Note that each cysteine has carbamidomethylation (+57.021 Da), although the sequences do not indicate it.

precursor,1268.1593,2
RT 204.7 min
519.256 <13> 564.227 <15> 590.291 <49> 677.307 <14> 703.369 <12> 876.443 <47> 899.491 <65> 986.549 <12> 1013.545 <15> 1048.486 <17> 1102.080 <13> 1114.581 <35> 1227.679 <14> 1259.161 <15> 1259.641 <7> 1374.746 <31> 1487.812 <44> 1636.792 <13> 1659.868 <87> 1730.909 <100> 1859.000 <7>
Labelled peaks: y5 519.256 | y6 590.291 | y7 703.369 | y9 899.491 | y10 1013.545 | y11 1114.581 | y12 1227.679 | y13 1374.746 | y14 1487.812 | y16 1659.868 | y17 1730.909 | y18 1859.000 | y19^2 986.549 | b5 564.227 | b6 677.307 | b8 876.443 | b10 1048.486 | b15 1636.792 | precursor-H2O^2 1259.161 | precursor-NH3^2 1259.641
Proposed peptides:
- AFDTELKAGDLFLTNPVIAGGETR (50%)
- AFDTELKAGDLFITNPVIAGGETR (50%)
Precursor neutral mass: 2534.304 Da

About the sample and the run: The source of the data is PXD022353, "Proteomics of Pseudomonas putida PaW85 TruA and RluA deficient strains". Organism: Pseudomonas putida KT2440. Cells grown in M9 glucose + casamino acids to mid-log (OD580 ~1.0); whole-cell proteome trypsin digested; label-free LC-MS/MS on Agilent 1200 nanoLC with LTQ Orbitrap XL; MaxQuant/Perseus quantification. Conditions of this sample: strain: PaW85 (KT2440 isogenic); material: whole cells; genotype: wild type; medium: M9 glucose + casamino acids; time: mid-log phase. Protein digestion was performed with trypsin. Acquisition instrument: LTQ Orbitrap XL.